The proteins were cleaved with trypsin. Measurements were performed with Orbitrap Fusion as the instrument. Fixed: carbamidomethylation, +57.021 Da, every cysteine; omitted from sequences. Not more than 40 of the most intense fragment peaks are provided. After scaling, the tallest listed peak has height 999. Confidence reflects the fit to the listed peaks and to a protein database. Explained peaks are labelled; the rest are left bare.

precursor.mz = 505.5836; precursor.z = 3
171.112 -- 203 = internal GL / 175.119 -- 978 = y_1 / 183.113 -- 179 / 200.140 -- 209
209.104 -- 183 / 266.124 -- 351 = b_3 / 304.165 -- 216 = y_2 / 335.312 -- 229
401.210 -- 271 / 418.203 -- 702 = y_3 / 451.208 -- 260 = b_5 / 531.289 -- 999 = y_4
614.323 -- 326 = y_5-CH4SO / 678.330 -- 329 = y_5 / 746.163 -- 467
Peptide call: AGHQGLATTM[+15.9949]INER
Match confidence: very high, 99%
Formula: C61H103N21O22S; Precursor error: -1.2 ppm; Backbone bonds with an ion: 7 of 13; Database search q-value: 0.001; Precursor neutral mass: 1513.729 Da; Residues the ladder does not order: A1-H3, Q4-G5, L6-T9